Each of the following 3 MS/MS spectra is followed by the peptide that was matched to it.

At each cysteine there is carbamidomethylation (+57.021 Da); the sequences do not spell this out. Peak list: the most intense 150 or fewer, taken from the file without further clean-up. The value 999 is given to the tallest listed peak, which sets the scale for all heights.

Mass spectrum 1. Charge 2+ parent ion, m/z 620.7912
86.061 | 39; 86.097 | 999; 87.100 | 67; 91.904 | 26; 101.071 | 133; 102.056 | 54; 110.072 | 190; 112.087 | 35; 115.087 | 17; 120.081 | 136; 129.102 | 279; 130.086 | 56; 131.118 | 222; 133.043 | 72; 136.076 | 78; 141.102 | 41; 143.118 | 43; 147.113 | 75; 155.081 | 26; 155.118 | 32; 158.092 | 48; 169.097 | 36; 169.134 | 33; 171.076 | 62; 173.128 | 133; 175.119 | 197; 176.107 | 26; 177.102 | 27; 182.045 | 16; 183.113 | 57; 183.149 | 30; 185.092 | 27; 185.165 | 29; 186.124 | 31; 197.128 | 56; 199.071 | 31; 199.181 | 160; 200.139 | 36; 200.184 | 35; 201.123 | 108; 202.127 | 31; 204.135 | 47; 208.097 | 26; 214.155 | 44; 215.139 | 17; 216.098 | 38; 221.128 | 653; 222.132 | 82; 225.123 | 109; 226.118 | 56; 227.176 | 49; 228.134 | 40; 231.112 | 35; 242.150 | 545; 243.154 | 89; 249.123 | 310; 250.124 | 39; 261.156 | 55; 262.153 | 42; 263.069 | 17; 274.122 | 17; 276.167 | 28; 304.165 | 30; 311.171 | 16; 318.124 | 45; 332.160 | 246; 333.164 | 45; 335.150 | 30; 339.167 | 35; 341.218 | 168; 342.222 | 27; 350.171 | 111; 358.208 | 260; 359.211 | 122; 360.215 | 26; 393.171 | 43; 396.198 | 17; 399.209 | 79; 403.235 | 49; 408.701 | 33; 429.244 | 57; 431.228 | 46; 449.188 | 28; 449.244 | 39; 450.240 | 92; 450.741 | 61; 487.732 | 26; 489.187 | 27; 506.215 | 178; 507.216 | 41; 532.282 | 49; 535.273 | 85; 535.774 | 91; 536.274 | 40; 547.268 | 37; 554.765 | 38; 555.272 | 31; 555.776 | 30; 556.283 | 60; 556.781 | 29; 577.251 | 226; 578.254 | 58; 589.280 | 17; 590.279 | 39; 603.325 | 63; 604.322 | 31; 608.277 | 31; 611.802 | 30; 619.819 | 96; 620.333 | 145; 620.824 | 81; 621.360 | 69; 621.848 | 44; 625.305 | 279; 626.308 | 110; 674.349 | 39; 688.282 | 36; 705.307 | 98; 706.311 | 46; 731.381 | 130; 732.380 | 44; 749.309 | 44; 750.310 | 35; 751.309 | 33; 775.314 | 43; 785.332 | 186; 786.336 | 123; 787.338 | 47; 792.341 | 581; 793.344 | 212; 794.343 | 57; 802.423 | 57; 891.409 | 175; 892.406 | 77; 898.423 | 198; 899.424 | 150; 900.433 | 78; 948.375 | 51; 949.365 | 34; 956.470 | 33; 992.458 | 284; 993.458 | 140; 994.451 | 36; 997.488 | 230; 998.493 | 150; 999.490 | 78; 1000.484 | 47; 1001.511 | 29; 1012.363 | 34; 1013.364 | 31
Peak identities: 175.12: y(1), 335.15: y(2), 449.19: y(3), 506.22: y(4), 577.25: y(5), 705.31: y(6), 792.34: y(7), 891.41: y(8), 992.46: y(9), 249.12: b(2), 350.17: b(3), 449.24: b(4), 158.09: y(1)-NH3, 318.12: y(2)-NH3, 489.19: y(4)-NH3, 688.28: y(6)-NH3, 775.31: y(7)-NH3, 487.73: y(9)-H2O++, 231.11: b(2)-H2O, 332.16: b(3)-H2O, 431.23: b(4)-H2O, 221.13: a(2), 101.07: Q immonium, 112.09: R-NH3 immonium, 120.08: F immonium, 133.04: C(cam) immonium, 222.13: a(2) isotope, 333.16: b(3)-H2O isotope, 507.22: y(4) isotope, 578.25: y(5) isotope, 706.31: y(6) isotope, 793.34: y(7) isotope, 794.34: y(7) 2nd isotope, 892.41: y(8) isotope, 993.46: y(9) isotope
Possible peptides:
- TFTVSQAGNCR - 99%
Mods: only the fixed ones
From protein: E3 ubiquitin-protein ligase RFWD3 (RFWD3, Q6PCD5)
Location: 441-451

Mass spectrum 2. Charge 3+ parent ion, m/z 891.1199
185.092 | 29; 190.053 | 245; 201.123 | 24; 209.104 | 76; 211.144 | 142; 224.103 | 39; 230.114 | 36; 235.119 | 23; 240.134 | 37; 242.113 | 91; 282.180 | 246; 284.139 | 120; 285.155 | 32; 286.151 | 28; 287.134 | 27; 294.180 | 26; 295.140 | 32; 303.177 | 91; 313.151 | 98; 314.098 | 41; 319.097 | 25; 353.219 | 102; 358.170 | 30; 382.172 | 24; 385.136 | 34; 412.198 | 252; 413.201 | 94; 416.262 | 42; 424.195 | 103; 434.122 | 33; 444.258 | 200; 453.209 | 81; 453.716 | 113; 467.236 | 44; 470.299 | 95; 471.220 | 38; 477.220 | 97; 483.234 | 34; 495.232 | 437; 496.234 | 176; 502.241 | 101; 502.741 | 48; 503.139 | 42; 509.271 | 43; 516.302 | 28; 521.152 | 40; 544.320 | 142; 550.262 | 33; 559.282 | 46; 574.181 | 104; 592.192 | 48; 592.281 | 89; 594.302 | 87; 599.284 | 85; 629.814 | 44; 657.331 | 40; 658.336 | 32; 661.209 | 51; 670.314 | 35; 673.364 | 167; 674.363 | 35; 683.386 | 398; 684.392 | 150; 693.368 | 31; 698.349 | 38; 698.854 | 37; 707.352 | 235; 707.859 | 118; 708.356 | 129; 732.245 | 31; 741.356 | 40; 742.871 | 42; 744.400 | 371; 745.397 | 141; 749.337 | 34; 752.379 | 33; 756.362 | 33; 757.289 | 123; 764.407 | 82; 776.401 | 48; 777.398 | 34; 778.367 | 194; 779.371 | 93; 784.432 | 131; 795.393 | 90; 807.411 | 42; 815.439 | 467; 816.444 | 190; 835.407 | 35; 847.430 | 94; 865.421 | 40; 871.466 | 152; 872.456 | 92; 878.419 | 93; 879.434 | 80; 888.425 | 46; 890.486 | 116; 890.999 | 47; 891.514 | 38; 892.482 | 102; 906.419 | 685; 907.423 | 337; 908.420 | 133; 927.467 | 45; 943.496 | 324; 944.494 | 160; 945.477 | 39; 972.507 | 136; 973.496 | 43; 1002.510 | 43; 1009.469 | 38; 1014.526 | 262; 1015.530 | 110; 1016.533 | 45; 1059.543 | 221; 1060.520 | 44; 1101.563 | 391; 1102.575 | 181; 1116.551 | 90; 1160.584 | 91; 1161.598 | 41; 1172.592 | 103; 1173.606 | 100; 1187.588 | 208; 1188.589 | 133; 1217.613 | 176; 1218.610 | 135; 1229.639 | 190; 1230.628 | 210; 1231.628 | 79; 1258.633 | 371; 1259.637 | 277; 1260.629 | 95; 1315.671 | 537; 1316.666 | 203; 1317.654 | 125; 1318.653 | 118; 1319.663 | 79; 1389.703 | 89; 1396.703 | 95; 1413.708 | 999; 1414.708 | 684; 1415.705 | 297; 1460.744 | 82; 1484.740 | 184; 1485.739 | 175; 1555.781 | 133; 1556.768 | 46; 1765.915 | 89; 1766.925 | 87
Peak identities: 303.18: y(2), 416.26: y(3), 544.32: y(4), 673.36: y(5), 744.40: y(6), 815.44: y(7), 943.50: y(8), 1014.53: y(9), 1101.56: y(10), 1172.59: y(11), 1229.64: y(12), 1413.71: y(14), 707.35: y(14)++, 1484.74: y(15), 742.87: y(15)++, 1555.78: y(16), 1765.92: y(18), 209.10: b(2), 424.20: b(5), 495.23: b(6), 592.28: b(7), 778.37: b(8), 906.42: b(9), 453.72: b(9)++, 502.24: b(10)++, 1116.55: b(11), 1187.59: b(12), 594.30: b(12)++, 1258.63: b(13), 629.81: b(13)++, 286.15: y(2)-NH3, 1396.70: y(14)-NH3, 698.35: y(14)-H2O++, 477.22: b(6)-H2O, 888.43: b(9)-H2O, 550.26: b(11)-NH3++, 741.36: b(16)-H2O++, 467.24: a(6), 185.09: PS internal, 211.14: PL internal, 224.10: PSG-H2O internal, 230.11: ASA internal, 240.13: AAP internal, 242.11: PSG internal, 282.18: PLA internal, 284.14: PW internal, 287.13: SAQ internal, 313.15: APSG internal, 353.22: PLAA internal, 358.17: ASAQ internal, 412.20: PWQ internal, 471.22: PSGASA internal, 483.23: APWQ internal, 693.37: PWQPLA internal, 413.20: PWQ internal isotope, 496.23: b(6) isotope, 502.74: b(10)++ isotope, 674.36: y(5) isotope, 698.85: y(14)-H2O++ isotope, 707.86: y(14)++ isotope, 708.36: y(14)++ 2nd isotope, 745.40: y(6) isotope, 779.37: b(8) isotope, 816.44: y(7) isotope, 907.42: b(9) isotope, 908.42: b(9) 2nd isotope, 944.49: y(8) isotope, 1015.53: y(9) isotope, 1016.53: y(9) 2nd isotope, 1102.58: y(10) isotope, 1188.59: b(12) isotope, 1259.64: b(13) isotope, 1414.71: y(14) isotope, 1415.71: y(14) 2nd isotope, 1485.74: y(15) isotope, 1766.93: y(18) isotope
Possible peptides:
- AHSGAAPWQPLAAPSGASAQAAEQLQR - 99%
Mods: none
From protein: Interleukin-1 receptor-associated kinase 1 (IRAK1, P51617)
Location: 554-580

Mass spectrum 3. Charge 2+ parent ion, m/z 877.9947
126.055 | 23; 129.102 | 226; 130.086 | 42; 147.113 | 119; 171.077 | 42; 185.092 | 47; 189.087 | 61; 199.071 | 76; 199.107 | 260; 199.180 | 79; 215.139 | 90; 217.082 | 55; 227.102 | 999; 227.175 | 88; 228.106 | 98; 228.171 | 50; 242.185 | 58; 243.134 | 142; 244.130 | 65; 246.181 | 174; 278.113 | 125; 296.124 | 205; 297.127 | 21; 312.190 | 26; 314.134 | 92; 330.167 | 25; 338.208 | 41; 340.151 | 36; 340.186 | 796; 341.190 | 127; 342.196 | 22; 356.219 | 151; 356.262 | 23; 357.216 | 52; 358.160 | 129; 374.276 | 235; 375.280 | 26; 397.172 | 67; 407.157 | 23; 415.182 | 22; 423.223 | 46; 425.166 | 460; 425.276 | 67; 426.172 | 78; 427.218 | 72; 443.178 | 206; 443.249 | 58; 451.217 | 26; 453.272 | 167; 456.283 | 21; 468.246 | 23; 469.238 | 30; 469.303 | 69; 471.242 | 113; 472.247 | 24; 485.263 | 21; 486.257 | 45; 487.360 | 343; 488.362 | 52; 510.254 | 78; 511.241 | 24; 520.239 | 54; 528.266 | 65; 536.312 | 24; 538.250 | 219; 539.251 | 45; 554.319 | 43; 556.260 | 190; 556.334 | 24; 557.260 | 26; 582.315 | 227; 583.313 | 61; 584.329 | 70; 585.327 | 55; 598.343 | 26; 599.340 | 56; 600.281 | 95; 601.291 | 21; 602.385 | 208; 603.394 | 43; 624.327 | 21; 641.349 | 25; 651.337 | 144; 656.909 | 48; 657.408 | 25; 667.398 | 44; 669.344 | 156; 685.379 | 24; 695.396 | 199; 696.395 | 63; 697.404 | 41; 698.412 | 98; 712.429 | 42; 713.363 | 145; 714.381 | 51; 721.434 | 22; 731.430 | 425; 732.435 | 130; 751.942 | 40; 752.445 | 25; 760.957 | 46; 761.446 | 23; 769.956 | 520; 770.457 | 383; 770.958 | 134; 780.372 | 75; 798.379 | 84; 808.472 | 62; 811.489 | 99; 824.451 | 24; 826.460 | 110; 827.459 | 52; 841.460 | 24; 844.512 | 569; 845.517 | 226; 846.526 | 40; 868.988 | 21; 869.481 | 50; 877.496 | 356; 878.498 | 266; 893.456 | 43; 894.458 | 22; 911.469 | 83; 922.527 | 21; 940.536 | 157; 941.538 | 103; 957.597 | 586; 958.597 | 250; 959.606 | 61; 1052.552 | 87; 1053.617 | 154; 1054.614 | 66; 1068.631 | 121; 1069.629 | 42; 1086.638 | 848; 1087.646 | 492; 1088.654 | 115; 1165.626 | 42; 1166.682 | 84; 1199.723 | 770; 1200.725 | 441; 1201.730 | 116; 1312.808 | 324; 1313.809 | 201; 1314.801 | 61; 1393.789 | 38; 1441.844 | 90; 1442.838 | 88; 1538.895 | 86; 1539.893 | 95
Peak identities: 147.11: y(1), 246.18: y(2), 374.28: y(3), 487.36: y(4), 602.39: y(5), 731.43: y(6), 844.51: y(7), 957.60: y(8), 1086.64: y(9), 1199.72: y(10), 1312.81: y(11), 656.91: y(11)++, 1441.84: y(12), 721.43: y(12)++, 1538.90: y(13), 769.96: y(13)++, 217.08: b(2), 314.13: b(3), 443.18: b(4), 556.26: b(5), 669.34: b(6), 798.38: b(7), 911.47: b(8), 129.10: y(1)-H2O, 130.09: y(1)-NH3, 228.17: y(2)-H2O, 1068.63: y(9)-H2O, 712.43: y(12)-H2O++, 760.96: y(13)-H2O++, 761.45: y(13)-NH3++, 199.07: b(2)-H2O, 296.12: b(3)-H2O, 425.17: b(4)-H2O, 538.25: b(5)-H2O, 651.34: b(6)-H2O, 780.37: b(7)-H2O, 893.46: b(8)-H2O, 189.09: a(2), 415.18: a(4), 528.27: a(5), 641.35: a(6), 868.99: p-H2O++, 869.48: p-NH3++, 185.09: SP internal, 199.11: PE-CO internal, 199.18: LL-CO internal, 215.14: EL-CO internal, 227.10: PE internal, 227.18: LL internal, 242.19: LK internal, 243.13: EL internal, 338.21: ELL-H2O internal, 340.15: IED-H2O internal, 340.19: PEL internal, 356.22: ELL internal, 357.22: DLK internal, 358.16: IED internal, 427.22: SPEL internal, 453.27: PELL internal, 456.28: DLKV internal, 469.30: LLEL internal, 471.24: LIED internal, 485.26: ELLE internal, 486.26: EDLK internal, 582.32: PELLE internal, 695.40: PELLEL internal, 228.11: PE internal isotope, 297.13: b(3)-H2O isotope, 341.19: PEL internal isotope, 342.20: PEL internal 2nd isotope, 375.28: y(3) isotope, 426.17: b(4)-H2O isotope, 472.25: LIED internal isotope, 488.36: y(4) isotope, 539.25: b(5)-H2O isotope, 557.26: b(5) isotope, 583.31: PELLE internal isotope, 657.41: y(11)++ isotope, 696.40: PELLEL internal isotope, 697.40: PELLEL internal 2nd isotope, 732.44: y(6) isotope, 770.46: y(13)++ isotope, 770.96: y(13)++ 2nd isotope, 845.52: y(7) isotope, 846.53: y(7) 2nd isotope, 894.46: b(8)-H2O isotope, 958.60: y(8) isotope, 959.61: y(8) 2nd isotope, 1069.63: y(9)-H2O isotope, 1087.65: y(9) isotope, 1088.65: y(9) 2nd isotope, 1200.73: y(10) isotope, 1201.73: y(10) 2nd isotope, 1313.81: y(11) isotope, 1314.80: y(11) 2nd isotope, 1442.84: y(12) isotope, 1539.89: y(13) isotope
Possible peptides:
- ESPELLELIEDLKVK - 99%
Mods: none
From protein: Something about silencing protein 10 (UTP3, Q9NQZ2)
Location: 222-236

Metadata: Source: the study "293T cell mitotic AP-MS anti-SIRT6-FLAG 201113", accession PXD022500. The origin of the sample is Homo sapiens. Experimental condition: strain: HEK293T; material: cells; treatment: paclitaxel (mitotic arrest); time: mitosis; medium: DMEM with 10% fetal bovine serum; extract: anti-FLAG immunoprecipitation, in-gel digest. The protease used was trypsin. MS2 spectra: HCD, acquired on Q Exactive HF.